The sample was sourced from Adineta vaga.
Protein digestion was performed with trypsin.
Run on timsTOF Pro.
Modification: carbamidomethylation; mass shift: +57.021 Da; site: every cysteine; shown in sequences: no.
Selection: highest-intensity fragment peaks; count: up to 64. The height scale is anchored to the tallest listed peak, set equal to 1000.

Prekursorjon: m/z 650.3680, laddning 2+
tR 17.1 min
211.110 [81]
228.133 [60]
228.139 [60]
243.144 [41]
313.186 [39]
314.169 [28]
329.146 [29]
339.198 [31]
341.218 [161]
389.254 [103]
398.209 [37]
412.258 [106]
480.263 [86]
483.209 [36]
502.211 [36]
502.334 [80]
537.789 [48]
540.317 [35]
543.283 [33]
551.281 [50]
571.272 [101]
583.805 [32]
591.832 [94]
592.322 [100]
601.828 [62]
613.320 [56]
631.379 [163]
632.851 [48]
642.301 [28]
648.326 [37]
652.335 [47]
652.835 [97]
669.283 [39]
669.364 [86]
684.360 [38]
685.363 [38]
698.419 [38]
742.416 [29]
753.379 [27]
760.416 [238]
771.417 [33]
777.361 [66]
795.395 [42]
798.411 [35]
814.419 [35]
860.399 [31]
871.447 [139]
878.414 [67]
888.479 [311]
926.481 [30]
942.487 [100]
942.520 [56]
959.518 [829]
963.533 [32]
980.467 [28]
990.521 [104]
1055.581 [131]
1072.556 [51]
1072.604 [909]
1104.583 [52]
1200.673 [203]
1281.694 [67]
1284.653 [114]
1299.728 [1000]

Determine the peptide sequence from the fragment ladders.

From precursor m/z 650.3680 and charge 2+, the neutral mass comes to 1298.721 Da.

y series from the C-terminal end, starting value H2O + H+ (19.018):
y 389.254: +370.236 = residues not identified by this step
y 502.334: +113.080 = L/I
y 631.379: +129.045 = E
y 760.416: +129.037 = E
y 888.479: +128.063 = Q
y 959.518: +71.039 = A
y 1072.604: +113.086 = L/I
y 1200.673: +128.069 = Q
Delta mass, final y ion to intact peptide (MH+): 99.06 = V

Starting from a proton (1.007), the b series reads from the N-terminus:
b2 228.133: +227.126 = maybe A + R, or L/I + N, or Q + V; order not shown
b3 341.218: +113.085 = L/I
b4 412.258: +71.040 = A
b5 540.317: +128.059 = Q
b6 669.364: +129.047 = E
b7 798.411: +129.047 = E

Reading, N- to C-terminus: VQLAQEEL(370.236 Da) (unresolved stretches are given as masses). L stands for leucine or isoleucine, which have the same mass.

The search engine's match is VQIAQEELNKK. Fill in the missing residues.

370.236 = NKK (calculated 370.233)
Total: 1298.719 Da calculated, 1298.721 Da from the precursor.

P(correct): 99%
Ions assigned: 211.110 = b2-NH3, 228.133 = b2, 243.144 = int NK, 313.186 = int QIA, 329.146 = int AQE, 341.218 = b3, 389.254 = y3, 412.258 = b4, 480.263 = y8 2+, 502.334 = y4, 540.317 = b5, 591.832 = y10-H2O 2+, 592.322 = y10-NH3 2+, 631.379 = y5, 652.335 = b6-NH3, 669.364 = b6, 742.416 = y6-H2O, 760.416 = y6, 798.411 = b7, 871.447 = y7-NH3, 888.479 = y7, 942.487 = y8-NH3, 959.518 = y8, 1055.581 = y9-NH3, 1072.604 = y9, 1200.673 = y10, 1299.728 = precursor